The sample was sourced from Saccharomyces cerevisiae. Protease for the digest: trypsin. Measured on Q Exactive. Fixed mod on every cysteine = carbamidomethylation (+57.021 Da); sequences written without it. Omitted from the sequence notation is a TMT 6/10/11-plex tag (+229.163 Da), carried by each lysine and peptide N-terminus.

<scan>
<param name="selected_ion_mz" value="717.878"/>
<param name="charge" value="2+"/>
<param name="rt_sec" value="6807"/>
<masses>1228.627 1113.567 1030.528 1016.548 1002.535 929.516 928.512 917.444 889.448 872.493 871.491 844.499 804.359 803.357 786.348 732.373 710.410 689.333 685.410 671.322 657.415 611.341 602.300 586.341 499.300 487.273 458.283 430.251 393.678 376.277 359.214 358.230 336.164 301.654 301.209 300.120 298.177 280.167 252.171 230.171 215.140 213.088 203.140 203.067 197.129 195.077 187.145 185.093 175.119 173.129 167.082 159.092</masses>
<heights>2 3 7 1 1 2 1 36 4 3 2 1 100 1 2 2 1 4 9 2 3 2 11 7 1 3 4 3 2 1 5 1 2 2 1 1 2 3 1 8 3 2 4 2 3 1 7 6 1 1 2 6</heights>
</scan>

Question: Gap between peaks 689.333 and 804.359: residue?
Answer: The residue matching the gap of 115.026 is aspartate (D), residue mass 115.027.

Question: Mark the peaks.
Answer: internal LT-CO 187.145; internal LT-H2O 197.129; internal DS 203.067; y2 203.140; internal LT 215.140; cleaved tag 230.171; b1 359.214; b2 430.251; b3 487.273; b4 602.300; b5-H2O 671.322; b5 689.333; b6-H2O 786.348; b6 804.359; a7 889.448; b7 917.444; a8 1002.535; b8 1030.528; b9-H2O 1113.567

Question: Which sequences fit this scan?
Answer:
* EAGDSDILTTLA (0.99)

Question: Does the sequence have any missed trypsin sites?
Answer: No missed cleavages.